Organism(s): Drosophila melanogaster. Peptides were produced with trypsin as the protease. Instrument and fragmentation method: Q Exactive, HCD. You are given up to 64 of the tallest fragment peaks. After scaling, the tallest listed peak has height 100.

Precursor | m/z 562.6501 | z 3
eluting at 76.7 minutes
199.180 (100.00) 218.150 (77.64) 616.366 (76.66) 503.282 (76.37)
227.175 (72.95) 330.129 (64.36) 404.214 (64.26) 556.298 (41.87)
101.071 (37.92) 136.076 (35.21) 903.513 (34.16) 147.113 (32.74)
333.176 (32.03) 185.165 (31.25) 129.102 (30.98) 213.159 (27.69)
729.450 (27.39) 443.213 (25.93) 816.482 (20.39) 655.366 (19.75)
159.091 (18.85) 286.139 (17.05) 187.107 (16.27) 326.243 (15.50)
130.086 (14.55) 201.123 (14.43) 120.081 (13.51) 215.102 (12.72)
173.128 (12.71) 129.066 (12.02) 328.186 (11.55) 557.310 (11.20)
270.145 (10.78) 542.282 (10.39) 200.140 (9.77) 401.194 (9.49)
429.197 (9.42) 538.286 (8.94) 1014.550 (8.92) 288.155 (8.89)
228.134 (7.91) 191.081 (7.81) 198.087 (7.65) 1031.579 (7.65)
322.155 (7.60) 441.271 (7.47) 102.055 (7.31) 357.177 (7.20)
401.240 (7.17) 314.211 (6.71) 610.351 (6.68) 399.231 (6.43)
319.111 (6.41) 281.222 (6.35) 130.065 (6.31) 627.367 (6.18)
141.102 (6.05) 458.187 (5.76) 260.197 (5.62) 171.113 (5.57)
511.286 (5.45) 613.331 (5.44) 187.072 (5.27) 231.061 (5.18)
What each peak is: 199.18 -> a2 | 218.15 -> y2 | 616.37 -> y6 | 503.28 -> y5 | 227.18 -> b2 | 330.13 -> internal VDD | 404.21 -> y4 | 556.30 -> b5 | 101.07 -> Imm-Q | 903.51 -> y9 | 147.11 -> y1 | 333.18 -> y3 | 185.17 -> internal LV-CO | 129.10 -> y1-H2O | 213.16 -> internal LV | 729.45 -> y7 | 443.21 -> internal LVDD | 816.48 -> y8 | 655.37 -> b6 | 286.14 -> internal VAD | 187.11 -> internal VD-CO | 326.24 -> b3 | 130.09 -> y1-NH3 | 201.12 -> y2-NH3 | 215.10 -> internal VD | 328.19 -> internal LVD | 557.31 -> y11-NH3²⁺ | 270.15 -> internal SSL-H2O | 200.14 -> y2-H2O | 429.20 -> internal VDDV | 538.29 -> b5-H2O | 1014.55 -> y10-NH3 | 288.16 -> internal SSL | 228.13 -> internal VQ | 1031.58 -> y10 | 441.27 -> b4 | 357.18 -> internal VADA | 401.24 -> internal SSLL | 627.37 -> a6 | 458.19 -> internal DDVQ | 171.11 -> internal VA | 187.07 -> internal AD | 231.06 -> internal DD
Best hit: LLVDDVQSSLLVADAK, 0.99
PTMs: none
Elemental formula: C74H128N18O26
Monoisotopic mass: 1684.9247 Da
Explained intensity: 85%
Bond coverage: 14 of 15
Precursor neutral mass: 1684.928 Da